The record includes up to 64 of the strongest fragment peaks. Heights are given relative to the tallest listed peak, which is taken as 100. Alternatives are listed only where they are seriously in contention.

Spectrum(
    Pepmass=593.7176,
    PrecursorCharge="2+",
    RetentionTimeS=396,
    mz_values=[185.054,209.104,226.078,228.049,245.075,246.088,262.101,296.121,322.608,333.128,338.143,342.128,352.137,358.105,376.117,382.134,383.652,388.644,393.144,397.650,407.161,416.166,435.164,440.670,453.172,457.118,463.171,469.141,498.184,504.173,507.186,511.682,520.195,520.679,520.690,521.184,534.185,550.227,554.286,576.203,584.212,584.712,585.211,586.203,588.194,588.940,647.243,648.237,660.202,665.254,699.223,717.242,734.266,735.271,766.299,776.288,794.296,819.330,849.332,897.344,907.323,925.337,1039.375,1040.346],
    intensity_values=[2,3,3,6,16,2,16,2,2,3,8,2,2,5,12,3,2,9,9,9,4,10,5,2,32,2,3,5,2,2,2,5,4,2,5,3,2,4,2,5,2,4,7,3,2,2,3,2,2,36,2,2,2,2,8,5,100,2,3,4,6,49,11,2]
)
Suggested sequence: AHEDPDEMNE
Posterior probability: 99%
PTMs: none
Molecular formula: C46H67N13O22S
Theoretical neutral mass: 1185.4244 Da
Mass error: -3.2 ppm
Backbone bonds with an ion: 8 of 9
Species: Mus musculus
Order not shown by the fragments: A1-H2
Peak annotations: {"b2": 209.104, "y2-NH3": 245.075, "internal-MN": 246.088, "y2": 262.101, "b6^2": 333.128, "b3": 338.143, "internal-EDP": 342.128, "y3-NH3": 376.117, "internal-HED": 382.134, "b7-H2O^2": 388.644, "y3": 393.144, "b7^2": 397.650, "b4-H2O": 435.164, "b4": 453.172, "b8^2": 463.171, "y4-H2O": 504.173, "b9-NH3^2": 511.682, "b9^2": 520.195, "b5": 550.227, "precursor-H2O^2": 584.712, "precursor-NH3^2": 585.211, "b6-H2O": 647.243, "b6": 665.254, "y6-NH3": 717.242, "y6": 734.266, "a7": 766.299, "b7-H2O": 776.288, "b7": 794.296, "a8": 897.344, "b8-H2O": 907.323, "b8": 925.337, "b9": 1039.375}

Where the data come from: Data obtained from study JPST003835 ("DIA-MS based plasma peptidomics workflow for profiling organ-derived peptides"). The biological material was derived from Mus musculus. Sample conditions: material: pancreas; extract: endogenous peptide extract. The samples were not digested with a protease. Spectra were acquired on timsTOF HT.